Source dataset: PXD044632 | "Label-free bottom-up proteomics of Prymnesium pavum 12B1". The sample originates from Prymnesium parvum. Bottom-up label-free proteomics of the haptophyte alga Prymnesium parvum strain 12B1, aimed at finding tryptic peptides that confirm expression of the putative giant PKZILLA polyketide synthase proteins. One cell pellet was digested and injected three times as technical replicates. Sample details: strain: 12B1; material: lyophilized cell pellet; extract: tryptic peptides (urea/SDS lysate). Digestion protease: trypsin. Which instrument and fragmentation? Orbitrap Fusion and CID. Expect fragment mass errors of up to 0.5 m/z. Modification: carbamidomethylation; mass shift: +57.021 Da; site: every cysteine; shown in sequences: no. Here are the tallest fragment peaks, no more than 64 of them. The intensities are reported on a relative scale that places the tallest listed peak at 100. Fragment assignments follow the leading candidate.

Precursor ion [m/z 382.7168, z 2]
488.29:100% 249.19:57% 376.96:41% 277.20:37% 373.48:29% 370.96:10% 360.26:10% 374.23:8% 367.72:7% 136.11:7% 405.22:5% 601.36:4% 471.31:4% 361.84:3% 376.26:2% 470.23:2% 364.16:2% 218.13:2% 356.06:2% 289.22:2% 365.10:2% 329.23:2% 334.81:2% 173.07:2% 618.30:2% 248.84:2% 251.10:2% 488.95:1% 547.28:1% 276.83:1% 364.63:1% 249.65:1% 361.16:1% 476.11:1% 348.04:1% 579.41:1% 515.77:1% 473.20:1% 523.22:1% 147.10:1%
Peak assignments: 218.13: y2 +AK | 360.26: y4 +AA | 488.29: y5 +Q | 277.20: b2 +YI | 405.22: b3 +Q | 470.23: y5-H2O | 471.31: y5-NH3 | 249.19: a2 | 373.48: p-H2O(2+) | 361.16: y4 13C
Best match: YIQAAAK
ID confidence: very high
Modified residues: none; Monoisotopic mass: 763.4228 Da; Protein match: Clathrin heavy chain (AB1Y20_005212, A0AB34J4Q6); Protein positions: 132-138; Species: Prymnesium parvum